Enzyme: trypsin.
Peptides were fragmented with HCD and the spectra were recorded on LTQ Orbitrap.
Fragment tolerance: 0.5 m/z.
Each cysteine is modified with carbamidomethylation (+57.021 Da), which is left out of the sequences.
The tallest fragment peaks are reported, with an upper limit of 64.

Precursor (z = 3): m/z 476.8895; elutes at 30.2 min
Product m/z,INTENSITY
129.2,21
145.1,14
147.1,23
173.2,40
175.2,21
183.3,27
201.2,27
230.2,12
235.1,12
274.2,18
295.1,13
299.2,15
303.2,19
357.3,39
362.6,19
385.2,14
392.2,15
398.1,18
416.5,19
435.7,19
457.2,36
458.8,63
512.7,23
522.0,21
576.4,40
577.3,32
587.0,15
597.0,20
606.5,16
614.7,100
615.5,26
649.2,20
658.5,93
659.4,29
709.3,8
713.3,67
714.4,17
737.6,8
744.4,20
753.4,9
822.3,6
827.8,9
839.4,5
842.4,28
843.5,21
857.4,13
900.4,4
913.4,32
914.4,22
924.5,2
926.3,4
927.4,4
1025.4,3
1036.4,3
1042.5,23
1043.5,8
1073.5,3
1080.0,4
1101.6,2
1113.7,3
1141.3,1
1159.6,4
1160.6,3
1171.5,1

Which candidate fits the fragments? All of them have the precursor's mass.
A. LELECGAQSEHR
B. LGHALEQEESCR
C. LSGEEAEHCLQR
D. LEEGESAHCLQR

Answer: C

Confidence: 99%
Fragment annotation:
ion	m/z
y1	175.2
y2	303.2
y3	416.5
y4	576.4
y5	713.3
y5^2+	357.3
y6	842.4
y7	913.4
y7^2+	457.2
y8	1042.5
y8^2+	522.0
y9	1171.5
y10^2+	614.7
y11^2+	658.5
b2	201.2
y8-18^2+	512.7
b2-18	183.3
a2	173.2
a3	230.2
y5 isotope	714.4
y7 isotope	914.4
y8 isotope	1043.5